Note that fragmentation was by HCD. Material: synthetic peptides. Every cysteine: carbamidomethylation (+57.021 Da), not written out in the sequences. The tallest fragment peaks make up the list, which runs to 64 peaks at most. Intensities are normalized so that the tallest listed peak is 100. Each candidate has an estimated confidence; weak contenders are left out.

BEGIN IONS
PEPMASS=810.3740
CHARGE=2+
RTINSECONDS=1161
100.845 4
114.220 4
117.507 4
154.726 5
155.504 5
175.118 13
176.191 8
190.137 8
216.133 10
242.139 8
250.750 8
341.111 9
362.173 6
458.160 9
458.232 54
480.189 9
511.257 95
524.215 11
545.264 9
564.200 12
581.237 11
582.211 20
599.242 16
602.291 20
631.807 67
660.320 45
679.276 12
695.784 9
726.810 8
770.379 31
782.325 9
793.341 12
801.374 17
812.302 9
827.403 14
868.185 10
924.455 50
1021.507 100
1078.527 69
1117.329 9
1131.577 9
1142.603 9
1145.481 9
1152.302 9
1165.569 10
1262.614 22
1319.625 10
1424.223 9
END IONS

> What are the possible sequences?
#1 GNEGPSGPPGPAGSPGER (99%)

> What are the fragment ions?
* 175.118 = y1
* 458.232 = y4
* 545.264 = y5
* 602.291 = y6
* 770.379 = y8
* 827.403 = y9
* 924.455 = y10
* 1021.507 = y11
* 511.257 = y11 2+
* 1078.527 = y12
* 1165.569 = y13
* 1262.614 = y14
* 631.807 = y14 2+
* 1319.625 = y15
* 660.320 = y15 2+
* 599.242 = b7
* 793.341 = b9
* 341.111 = b4-NH3
* 524.215 = b6-H2O
* 581.237 = b7-H2O
* 582.211 = b7-NH3
* 679.276 = b8-NH3
* 1145.481 = b14-NH3
* 801.374 = prec-H2O 2+

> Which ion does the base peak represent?
You are looking at y11 at m/z 1021.507, which corresponds to the last 11 residues (PPGPAGSPGER), charge 1+.